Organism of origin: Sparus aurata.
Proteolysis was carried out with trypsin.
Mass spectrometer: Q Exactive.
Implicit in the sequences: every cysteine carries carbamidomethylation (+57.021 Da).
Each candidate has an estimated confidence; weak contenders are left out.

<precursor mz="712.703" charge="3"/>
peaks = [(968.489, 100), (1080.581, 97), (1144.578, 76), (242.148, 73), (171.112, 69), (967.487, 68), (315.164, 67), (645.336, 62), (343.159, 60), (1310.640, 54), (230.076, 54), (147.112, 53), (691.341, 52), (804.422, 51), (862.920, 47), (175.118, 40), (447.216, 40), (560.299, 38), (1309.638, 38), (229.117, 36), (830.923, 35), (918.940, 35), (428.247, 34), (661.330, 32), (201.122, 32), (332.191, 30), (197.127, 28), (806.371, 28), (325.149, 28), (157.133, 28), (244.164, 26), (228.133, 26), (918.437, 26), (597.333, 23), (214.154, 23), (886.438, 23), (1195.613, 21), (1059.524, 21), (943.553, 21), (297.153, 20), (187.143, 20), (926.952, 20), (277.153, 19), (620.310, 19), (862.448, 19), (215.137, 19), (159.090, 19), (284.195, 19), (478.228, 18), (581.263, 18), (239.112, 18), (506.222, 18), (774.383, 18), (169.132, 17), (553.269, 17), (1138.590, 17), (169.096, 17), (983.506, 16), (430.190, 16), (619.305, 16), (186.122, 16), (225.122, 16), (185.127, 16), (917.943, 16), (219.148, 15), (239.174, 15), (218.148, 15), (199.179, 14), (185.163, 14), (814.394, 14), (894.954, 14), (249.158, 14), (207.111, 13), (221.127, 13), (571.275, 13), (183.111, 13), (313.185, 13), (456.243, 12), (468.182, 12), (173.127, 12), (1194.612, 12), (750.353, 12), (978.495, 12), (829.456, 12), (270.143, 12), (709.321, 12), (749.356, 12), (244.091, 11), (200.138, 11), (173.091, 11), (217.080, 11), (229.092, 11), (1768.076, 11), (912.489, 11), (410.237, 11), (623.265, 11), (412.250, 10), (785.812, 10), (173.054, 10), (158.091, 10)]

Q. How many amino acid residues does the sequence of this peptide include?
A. Number of residues: 19.

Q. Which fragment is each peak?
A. 175.118: y1 +R; 645.336: y5; 829.456: y7 +AI; 1144.578: y10 +PAM[Oxidation]; 749.356: y13(2+) +DTH; 806.371: y14(2+) +N; 862.920: y15(2+) +L; 926.952: y16(2+) +Q; 171.112: b2 +VA; 284.195: b3 +I; 412.250: b4 +Q; 158.091: y1-NH3; 912.489: y8-CH4SO; 1080.581: y10-CH4SO; 774.383: y14-CH4SO(2+); 830.923: y15-CH4SO(2+); 894.954: y16-CH4SO(2+); 917.943: y16-H2O(2+); 918.437: y16-NH3(2+); 918.940: y16-NH3(2+) iso1

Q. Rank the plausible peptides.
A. VAIQLNDTHPAM[Oxidation]AIPELMR (prob. 0.99)

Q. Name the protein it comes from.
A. Alpha-1,4 glucan phosphorylase (PYGL, A0A671WE08), residues 332 to 350; it is shared, with other genes numbering 1.

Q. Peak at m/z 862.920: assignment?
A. The peak at m/z 862.920 comes from y15(2+), that is, the last 15 residues (LNDTHPAMAIPELMR), charge 2+.

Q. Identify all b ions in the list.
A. b2, b3 and b4.